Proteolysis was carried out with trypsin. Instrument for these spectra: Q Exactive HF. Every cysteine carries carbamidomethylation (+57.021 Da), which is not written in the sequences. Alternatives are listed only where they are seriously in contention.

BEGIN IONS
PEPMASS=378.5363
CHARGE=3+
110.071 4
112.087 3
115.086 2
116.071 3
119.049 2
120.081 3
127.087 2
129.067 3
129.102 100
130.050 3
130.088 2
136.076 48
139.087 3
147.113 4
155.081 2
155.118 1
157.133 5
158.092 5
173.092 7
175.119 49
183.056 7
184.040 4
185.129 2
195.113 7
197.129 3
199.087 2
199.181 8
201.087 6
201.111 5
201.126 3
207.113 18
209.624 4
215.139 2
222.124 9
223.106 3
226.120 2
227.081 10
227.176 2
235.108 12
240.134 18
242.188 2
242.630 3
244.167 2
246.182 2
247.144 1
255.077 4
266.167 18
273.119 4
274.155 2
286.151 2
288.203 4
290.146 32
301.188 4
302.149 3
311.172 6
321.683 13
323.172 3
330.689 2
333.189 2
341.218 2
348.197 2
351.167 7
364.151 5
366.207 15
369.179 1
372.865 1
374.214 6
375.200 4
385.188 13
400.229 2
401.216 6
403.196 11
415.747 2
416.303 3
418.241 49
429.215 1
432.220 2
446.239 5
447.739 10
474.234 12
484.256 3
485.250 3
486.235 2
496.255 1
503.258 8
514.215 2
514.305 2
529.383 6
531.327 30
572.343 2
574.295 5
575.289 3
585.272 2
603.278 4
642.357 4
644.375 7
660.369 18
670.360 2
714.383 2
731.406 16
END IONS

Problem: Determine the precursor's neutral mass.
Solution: First m/z − 1.00728, then × 3: 1132.587 Da.

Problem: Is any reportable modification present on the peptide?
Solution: Yes. The peptide carries the following: cyclisation to pyroglutamate on the N-terminus.

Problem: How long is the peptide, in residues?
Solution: Residue count: 9.

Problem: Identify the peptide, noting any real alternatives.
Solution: (pyro)-QKYAELKDR
Match probability: 99%

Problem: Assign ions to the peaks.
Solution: 112.09 [immonium R-NH3], 136.08 [immonium Y], 158.09 [y1-NH3], 173.09 [internal-AE-CO], 175.12 [y1], 201.09 [internal-AE], 201.11 [y3-NH3++], 207.11 [internal-YA-CO], 209.62 [y3++], 222.12 [b2-H2O], 223.11 [b2-NH3], 235.11 [internal-YA], 240.13 [b2], 242.19 [internal-LK], 266.17 [y4++], 273.12 [y2-NH3], 290.15 [y2], 321.68 [y5-H2O++], 330.69 [y5++], 364.15 [internal-YAE], 366.21 [y6++], 372.87 [prec-NH3+++], 375.20 [a3], 385.19 [b3-H2O], 400.23 [y3-H2O], 401.22 [y3-NH3], 403.20 [b3], 418.24 [y3], 446.24 [a4], 447.74 [y7++], 474.23 [b4], 531.33 [y4], 585.27 [b5-H2O], 603.28 [b5], 642.36 [y5-H2O], 660.37 [y5], 714.38 [y6-NH3], 731.41 [y6]

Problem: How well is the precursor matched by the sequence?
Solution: The calculated m/z is 378.5365, so the error is -0.5 ppm.

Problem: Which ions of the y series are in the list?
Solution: y1, y2, y3, y4, y5, y6 and y7.

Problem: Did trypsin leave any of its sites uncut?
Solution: 2 left uncut: after K2 and K7.

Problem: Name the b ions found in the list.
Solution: b2, b3, b4 and b5.